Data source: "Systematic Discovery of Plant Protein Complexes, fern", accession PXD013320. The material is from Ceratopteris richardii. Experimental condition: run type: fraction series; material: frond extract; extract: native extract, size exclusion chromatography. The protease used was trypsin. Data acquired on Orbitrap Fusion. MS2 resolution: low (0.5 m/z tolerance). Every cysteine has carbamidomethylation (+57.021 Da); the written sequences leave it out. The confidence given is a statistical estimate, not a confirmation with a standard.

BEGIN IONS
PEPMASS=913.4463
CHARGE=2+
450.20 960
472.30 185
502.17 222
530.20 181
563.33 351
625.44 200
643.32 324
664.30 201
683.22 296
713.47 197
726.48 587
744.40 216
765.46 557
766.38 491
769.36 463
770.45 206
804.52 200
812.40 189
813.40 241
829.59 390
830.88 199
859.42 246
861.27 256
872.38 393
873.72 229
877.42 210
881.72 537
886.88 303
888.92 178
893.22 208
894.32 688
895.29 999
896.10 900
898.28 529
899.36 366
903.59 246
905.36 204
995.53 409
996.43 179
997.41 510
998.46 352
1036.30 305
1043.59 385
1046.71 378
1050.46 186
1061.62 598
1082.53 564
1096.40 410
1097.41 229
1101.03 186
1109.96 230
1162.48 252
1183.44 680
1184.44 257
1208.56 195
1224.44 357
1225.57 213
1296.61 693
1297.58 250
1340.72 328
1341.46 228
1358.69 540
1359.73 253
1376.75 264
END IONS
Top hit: ADTEILTSTETTIM(ox)QR
ID confidence: 99%
Also possible: none
Modified residues: oxidation on M14 | Precursor mass error: +0.3 ppm | Intensity explained: 41% | Measured neutral mass: 1824.878 Da | Order taken from the database: A1-I5, M14-R16
What each peak is:
mz,ion
450.20,y_3
502.17,a_5
530.20,b_5
563.33,y_4
625.44,b_6-H2O
643.32,b_6
664.30,y_5
744.40,b_7
765.46,y_6
813.40,b_8-H2O
877.42,y_7-NH3
894.32,y_7
995.53,y_8
996.43,y_8 M+1
1061.62,b_10
1082.53,y_9
1162.48,b_11
1183.44,y_10
1184.44,y_10 M+1
1296.61,y_11
1297.58,y_11 M+1
1358.69,b_13-H2O
1359.73,b_13-H2O M+1
1376.75,b_13